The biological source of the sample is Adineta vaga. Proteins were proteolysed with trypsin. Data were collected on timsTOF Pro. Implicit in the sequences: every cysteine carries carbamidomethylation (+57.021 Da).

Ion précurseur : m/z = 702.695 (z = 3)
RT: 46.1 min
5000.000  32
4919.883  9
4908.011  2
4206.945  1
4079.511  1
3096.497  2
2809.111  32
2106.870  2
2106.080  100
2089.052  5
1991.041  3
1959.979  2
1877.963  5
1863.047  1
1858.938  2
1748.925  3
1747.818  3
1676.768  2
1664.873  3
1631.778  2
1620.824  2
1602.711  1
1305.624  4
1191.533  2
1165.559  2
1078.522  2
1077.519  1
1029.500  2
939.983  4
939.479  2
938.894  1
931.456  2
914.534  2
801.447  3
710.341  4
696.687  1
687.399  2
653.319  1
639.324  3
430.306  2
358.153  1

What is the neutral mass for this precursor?
A neutral mass of 2105.063 Da follows from (m/z − 1.00728) × 3.

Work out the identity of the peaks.
- y4+, 430.306
- y6+ +QE, 687.399
- y7+ +N, 801.447
- y8+ +L, 914.534
- y13+, 1620.824
- y14+ +K, 1748.925
- y15+ +E, 1877.963
- y15++, 939.479
- y16+ +L, 1991.041
- b8+, 1029.500
- b10+ +YL, 1305.624
- b10++, 653.319
- b11++ +N, 710.341
- b13+ +QE, 1676.768
- b14+ +A, 1747.818
- b16+ +LV, 1959.979
- precursor-H2O+++, 696.687
- precursor+, 2106.080
- y15++ 13C, 939.983

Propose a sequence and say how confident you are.
1) DLEKEREEYLNQEALVK (99%)

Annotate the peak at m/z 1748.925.
m/z 1748.925 = y14+; the last 14 residues (KEREEYLNQEALVK), charge 1+.